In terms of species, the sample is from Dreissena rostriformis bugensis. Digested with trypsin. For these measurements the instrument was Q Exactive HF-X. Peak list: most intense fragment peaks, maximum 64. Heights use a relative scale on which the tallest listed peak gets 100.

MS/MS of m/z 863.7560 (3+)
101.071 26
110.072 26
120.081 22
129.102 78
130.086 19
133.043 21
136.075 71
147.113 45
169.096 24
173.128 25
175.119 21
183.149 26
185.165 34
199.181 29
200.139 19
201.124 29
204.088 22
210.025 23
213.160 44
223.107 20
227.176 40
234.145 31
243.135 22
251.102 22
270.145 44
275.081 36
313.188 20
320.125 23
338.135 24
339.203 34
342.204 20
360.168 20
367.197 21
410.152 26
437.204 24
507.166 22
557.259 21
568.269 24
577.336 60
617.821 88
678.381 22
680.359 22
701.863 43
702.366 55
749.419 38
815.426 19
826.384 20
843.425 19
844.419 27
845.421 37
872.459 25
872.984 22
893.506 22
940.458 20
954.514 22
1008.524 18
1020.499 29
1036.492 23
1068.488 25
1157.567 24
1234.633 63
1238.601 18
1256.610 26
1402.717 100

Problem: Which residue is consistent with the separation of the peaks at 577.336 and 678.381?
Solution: The spacing of 101.045 matches threonine (T), whose residue mass is 101.048.

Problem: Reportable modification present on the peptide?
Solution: Yes, list carbamidomethylation on C8.

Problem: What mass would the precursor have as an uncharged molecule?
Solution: Computed: 2588.246 Da. Method: (m/z − 1.00728) × 3.

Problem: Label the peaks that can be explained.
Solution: y1-H2O at 129.102, y1-NH3 at 130.086, imm C(cam) at 133.043, imm Y at 136.075, y1 at 147.113, a2 at 173.128, b2 at 201.124, b3-H2O at 270.145, internal C[Carbamidomethyl]GG at 275.081, internal SSY-H2O at 320.125, internal SSY at 338.135, internal GLPA at 339.203, y3 at 367.197, internal SSYV at 437.204, internal PEDSK at 557.259, y5 at 577.336, y11^2 at 617.821, y6 at 678.381, y13^2 at 701.863, y13^2 13C at 702.366, y16^2 at 815.426, y8 at 893.506, y9 at 1008.524, y19^2 at 1020.499, y11 at 1234.633, y23^2 at 1238.601, y13 at 1402.717

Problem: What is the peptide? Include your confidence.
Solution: ISSYVSYC[Carbamidomethyl]GGLPAPEDSKTPLGYK
Confidence in the match: 0.99
Close rivals: none close